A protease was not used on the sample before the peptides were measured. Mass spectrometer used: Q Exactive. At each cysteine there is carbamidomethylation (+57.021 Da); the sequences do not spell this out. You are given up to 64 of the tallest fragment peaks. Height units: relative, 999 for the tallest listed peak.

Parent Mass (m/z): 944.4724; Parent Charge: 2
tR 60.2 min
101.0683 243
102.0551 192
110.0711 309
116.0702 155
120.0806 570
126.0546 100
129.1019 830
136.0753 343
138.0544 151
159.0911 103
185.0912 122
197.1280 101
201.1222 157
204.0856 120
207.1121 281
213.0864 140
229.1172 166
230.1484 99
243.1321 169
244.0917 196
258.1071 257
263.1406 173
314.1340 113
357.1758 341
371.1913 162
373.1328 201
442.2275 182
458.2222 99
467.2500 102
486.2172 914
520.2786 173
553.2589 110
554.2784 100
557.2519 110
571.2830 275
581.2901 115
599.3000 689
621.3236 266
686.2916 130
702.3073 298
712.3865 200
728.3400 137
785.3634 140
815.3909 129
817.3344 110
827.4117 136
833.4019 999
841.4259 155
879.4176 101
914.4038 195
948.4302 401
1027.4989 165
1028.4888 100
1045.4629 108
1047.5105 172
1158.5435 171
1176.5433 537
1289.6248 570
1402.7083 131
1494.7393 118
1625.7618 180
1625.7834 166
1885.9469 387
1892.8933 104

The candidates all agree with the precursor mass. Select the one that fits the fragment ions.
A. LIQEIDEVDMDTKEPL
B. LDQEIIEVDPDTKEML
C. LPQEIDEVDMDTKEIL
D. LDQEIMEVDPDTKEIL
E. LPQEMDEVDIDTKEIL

B
The number of matched b and y ions is 6 for A, 15 for B, 0 for C, 6 for D and 1 for E.

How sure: probable
What each peak is: {"E immonium": 102.0551, "int. DP-CO": 185.0912, "a2+": 201.1222, "int. DP": 213.0864, "b2+": 229.1172, "int. TK": 230.1484, "int. EI": 243.1321, "int. DQ": 244.0917, "int. QE": 258.1071, "y2+": 263.1406, "int. PDT": 314.1340, "b3+": 357.1758, "int. QEI": 371.1913, "int. DQE": 373.1328, "int. PDTK": 442.2275, "a4+": 458.2222, "b4+": 486.2172, "y4+": 520.2786, "b5-H2O+": 581.2901, "b5+": 599.3000, "y5+": 621.3236, "int. PDTKEM": 702.3073, "b6+": 712.3865, "y7-H2O+": 815.3909, "y7+": 833.4019, "b7+": 841.4259, "y8+": 948.4302, "y10+": 1176.5433, "y11+": 1289.6248, "y12+": 1402.7083, "b14+": 1625.7834}